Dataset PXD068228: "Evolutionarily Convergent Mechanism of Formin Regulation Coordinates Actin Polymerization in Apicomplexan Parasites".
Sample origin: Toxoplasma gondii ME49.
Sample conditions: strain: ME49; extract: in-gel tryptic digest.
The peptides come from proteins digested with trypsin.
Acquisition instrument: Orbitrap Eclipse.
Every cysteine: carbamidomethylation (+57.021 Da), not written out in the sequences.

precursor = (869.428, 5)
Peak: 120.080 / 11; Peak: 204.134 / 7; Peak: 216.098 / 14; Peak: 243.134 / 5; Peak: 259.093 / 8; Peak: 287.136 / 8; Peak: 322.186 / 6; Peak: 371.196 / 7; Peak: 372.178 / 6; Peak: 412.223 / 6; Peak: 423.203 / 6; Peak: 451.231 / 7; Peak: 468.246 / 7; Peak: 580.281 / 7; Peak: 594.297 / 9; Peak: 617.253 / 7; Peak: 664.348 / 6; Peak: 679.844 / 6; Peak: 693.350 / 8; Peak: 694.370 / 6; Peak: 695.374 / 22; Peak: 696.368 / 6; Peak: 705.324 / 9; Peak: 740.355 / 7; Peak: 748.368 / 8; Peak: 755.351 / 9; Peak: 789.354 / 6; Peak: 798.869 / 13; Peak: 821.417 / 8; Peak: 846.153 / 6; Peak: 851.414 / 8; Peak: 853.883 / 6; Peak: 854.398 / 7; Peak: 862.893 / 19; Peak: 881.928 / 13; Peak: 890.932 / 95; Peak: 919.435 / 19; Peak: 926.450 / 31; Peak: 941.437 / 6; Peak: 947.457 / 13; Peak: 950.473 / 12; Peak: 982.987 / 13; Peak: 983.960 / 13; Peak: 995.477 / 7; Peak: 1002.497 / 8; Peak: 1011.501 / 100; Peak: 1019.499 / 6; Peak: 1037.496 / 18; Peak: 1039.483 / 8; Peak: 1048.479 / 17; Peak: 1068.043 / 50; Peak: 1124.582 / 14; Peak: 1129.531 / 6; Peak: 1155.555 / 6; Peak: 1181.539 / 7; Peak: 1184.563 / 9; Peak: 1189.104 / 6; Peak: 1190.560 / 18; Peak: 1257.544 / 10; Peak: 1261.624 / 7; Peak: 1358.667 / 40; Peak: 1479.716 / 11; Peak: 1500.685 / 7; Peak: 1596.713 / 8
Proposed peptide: TNASENPEEREPLEQIEEILGLAPSTHPPKETTGPTMDGK (prob. 0.90)
Mods: none
Calculated monoisotopic mass: 4342.0911 Da
Cleavages seen: 19 of 39
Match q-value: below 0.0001
Residues whose order the peaks leave open: T1-N2, S4-N6, P7-E11, P12-E14, P24-T26, P29-T33, G34-D38, G39-K40
Fragment ions:
204.134	y2
216.098	b2
243.134	internal LE
259.093	internal EE
287.136	b3
371.196	internal LEQ
372.178	internal IEE
423.203	internal PSTH
468.246	internal PLEQ
594.297	y17^3+
617.253	b6
679.844	y13^2+
705.324	y7
748.368	y14^2+
789.354	y8-NH3
798.869	b14^2+
853.883	b15-H2O^2+
862.893	b15^2+
881.928	y17-H2O^2+
890.932	y17^2+
919.435	b16^2+
926.450	y18^2+
982.987	y19^2+
983.960	b17^2+
1002.497	y20-H2O^2+
1011.501	y20^2+
1039.483	b18-H2O^2+
1048.479	b18^2+
1068.043	y21^2+
1124.582	y22^2+
1181.539	b21-NH3^2+
1189.104	y23^2+
1257.544	b11
1261.624	y12
1358.667	y13
1596.713	b14